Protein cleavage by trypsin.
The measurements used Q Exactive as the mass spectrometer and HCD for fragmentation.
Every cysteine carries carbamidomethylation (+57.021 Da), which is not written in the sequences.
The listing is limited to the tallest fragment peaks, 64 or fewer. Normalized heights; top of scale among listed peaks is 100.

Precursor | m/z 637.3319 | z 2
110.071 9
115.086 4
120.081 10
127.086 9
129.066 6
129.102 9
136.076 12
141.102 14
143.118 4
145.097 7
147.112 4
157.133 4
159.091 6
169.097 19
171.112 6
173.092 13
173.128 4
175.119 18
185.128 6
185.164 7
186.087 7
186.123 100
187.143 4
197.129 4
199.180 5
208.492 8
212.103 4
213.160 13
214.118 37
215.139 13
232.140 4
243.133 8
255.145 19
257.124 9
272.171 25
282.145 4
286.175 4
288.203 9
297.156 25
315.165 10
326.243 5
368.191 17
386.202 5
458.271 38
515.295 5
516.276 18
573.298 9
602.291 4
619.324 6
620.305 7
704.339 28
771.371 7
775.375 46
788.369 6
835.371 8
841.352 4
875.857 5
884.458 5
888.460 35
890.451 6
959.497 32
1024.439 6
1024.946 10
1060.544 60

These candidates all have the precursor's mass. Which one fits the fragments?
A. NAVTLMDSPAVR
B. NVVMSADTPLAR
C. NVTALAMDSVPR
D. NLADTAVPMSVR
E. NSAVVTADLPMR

Option C.

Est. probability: 0.99
Matched peaks:
175.119  y1
272.171  y2
458.271  y4
573.298  y5
704.339  y6
775.375  y7
888.460  y8
959.497  y9
1060.544  y10
214.118  b2
315.165  b3
386.202  b4
255.145  y2-17
297.156  b3-18
368.191  b4-18
186.123  a2
145.097  int(TA-28)
157.133  int(AL-28)
173.092  int(TA)
185.128  int(AL)
197.129  int(VP)
286.175  int(TAL)